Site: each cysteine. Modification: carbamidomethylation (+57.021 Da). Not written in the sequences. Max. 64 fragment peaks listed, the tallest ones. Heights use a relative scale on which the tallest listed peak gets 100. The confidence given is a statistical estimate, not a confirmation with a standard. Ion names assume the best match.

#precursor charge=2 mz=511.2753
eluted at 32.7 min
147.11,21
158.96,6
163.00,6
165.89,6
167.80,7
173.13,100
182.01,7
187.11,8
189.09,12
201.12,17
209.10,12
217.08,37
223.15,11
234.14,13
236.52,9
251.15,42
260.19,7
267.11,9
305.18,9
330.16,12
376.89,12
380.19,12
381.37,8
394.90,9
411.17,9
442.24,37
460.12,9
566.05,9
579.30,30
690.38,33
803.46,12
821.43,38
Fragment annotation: {"147.11": "y1", "234.14": "y2", "305.18": "y3", "442.24": "y4", "579.30": "y5", "821.43": "y7", "201.12": "b2", "330.16": "b3", "173.13": "a2", "209.10": "int. HA", "223.15": "int. LH-CO", "251.15": "int. LH", "380.19": "int. ELH"}
Likeliest peptide: SLELHHASK, near certain
Modifications: none; Calculated mass: 1020.5352 Da; Mass error: +0.8 ppm; Cleavages seen: 7 of 8; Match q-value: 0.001; From protein: AAA family ATPase (B9G79_00295, A0A1Z3N3Q7); Protein positions: 166-174; Organism: Bdellovibrio bacteriovorus; Precursor neutral mass: 1020.536 Da; Order taken from the database: S1-L2

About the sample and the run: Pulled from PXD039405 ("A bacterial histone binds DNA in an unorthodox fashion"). Sample conditions: organism: Bdellovibrio bacteriovorus; material: cells; extract: whole cell extract; method: Q Exactive, HCD, 120 min gradient. Digestion was done with trypsin. The fragments were produced by HCD.